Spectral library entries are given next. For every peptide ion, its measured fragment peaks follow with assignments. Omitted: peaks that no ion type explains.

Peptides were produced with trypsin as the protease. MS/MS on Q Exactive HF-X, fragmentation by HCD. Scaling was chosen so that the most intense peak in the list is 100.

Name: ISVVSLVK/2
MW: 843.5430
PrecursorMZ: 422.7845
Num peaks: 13
129.104 22 y1-H2O+
130.088 11 y1-NH3+
147.115 19 y1+
173.131 36 a2+
201.126 35 b2+
246.183 10 y2+
282.185 12 b3-H2O+
399.267 10 b4+
446.304 21 y4+
468.284 11 b5-H2O+
545.373 23 y5+
644.444 48 y6+
731.477 100 y7+
P(correct): 0.99

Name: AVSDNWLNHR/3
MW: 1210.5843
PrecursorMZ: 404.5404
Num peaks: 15
110.073 35 H immonium
143.120 100 a2+
159.094 20 W immonium
171.115 22 b2+
175.121 38 y1+
203.069 12 int. SD
312.183 10 y2+
317.112 12 int. SDN
420.222 13 y6++
426.227 41 y3+
512.742 15 y8-NH3++
521.253 27 y8++
539.312 43 y4+
725.394 18 y5+
839.438 10 y6+
P(correct): 0.99

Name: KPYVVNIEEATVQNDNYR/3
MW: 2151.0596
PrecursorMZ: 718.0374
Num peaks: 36
102.057 19 E immonium
173.131 10 int. TV-CO
175.121 9 y1+
200.142 6 int. NI-CO
201.126 5 int. TV
226.158 5 b2+
228.137 9 int. NI
259.096 6 int. EE
338.186 7 y2+
360.196 6 int. PYV
396.181 11 y6-H2O++
405.186 6 y6++
452.231 19 y3+
472.272 6 b8++
488.293 11 b4+
536.794 13 b9++
567.260 12 y4+
572.314 5 b10++
587.364 12 b5+
613.833 10 b11-H2O++
622.837 5 b11++
681.304 49 y5+
701.407 24 b6+
791.354 8 y6-H2O+
792.338 19 y6-NH3+
809.365 100 y6+
814.491 28 b7+
908.434 37 y7+
943.536 23 b8+
1009.483 28 y8+
1072.582 17 b9+
1080.523 12 y9+
1143.621 13 b10+
1209.566 10 y10+
1226.654 17 b11-H2O+
1244.670 8 b11+
P(correct): 0.99